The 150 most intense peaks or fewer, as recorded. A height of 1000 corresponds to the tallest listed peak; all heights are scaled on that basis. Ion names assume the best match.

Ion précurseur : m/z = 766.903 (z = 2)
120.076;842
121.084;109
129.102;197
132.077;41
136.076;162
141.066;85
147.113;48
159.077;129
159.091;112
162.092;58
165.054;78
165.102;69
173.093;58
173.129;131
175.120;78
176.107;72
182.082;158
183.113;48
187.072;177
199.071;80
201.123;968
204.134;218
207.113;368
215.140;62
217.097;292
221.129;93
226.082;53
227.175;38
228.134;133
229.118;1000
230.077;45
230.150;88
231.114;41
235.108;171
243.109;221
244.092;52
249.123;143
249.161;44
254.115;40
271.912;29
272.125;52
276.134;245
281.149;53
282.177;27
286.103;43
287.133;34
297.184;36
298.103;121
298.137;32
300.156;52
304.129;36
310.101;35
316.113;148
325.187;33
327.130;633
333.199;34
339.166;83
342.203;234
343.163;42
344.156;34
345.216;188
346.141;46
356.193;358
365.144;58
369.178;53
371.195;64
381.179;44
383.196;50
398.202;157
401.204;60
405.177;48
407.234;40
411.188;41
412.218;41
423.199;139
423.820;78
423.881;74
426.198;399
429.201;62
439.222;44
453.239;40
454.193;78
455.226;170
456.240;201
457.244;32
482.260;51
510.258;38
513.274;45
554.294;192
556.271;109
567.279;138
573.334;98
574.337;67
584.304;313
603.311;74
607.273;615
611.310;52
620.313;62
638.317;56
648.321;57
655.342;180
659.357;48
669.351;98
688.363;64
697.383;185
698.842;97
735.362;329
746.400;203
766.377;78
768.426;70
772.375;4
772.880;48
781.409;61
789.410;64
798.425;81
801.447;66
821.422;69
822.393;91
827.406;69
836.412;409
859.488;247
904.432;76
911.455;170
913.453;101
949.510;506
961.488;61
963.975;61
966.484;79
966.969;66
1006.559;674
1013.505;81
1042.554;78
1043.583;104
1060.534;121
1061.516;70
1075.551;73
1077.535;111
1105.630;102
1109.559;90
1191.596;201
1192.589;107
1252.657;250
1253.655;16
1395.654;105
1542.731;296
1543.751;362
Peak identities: y1 at 182.082; y2 at 281.149; y5 at 607.273; y6 at 735.362; y7 at 836.412; y8 at 949.510; y10 at 1191.596; b2 at 229.118; b3 at 342.203; b4 at 456.240; b5 at 584.304; b6 at 697.383; b7 at 798.425; b11 at 1252.657; y9-NH3 at 1060.534; b4-NH3 at 439.222; b5-NH3 at 567.279; b7-NH3 at 781.409; b9-NH3 at 1006.559; a2 at 201.123; int(PND) at 327.130; int(LNQ) at 356.193; int(PNDV) at 426.198; int(KPND) at 455.226; int(NQIT) at 457.244; immonium Y at 136.076; y10 iso1 at 1192.589; b11 iso1 at 1253.655
Plausible peptides:
* DILNQITKPNDVY, probability 0.99
Share of listed intensity explained: 42% | Bonds covered: 9 of 12 | Protein match: Ovalbumin (SERPINB14, P01012) | Location: 86-98 | Observed mass: 1531.791 Da | Specificity: one end was not made by the enzyme

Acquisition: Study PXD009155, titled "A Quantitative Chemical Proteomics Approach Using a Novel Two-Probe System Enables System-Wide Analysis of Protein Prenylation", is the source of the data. Species in the dataset: Homo sapiens and Mus musculus. The sample was digested using trypsin. Mass spectrometer: Q Exactive.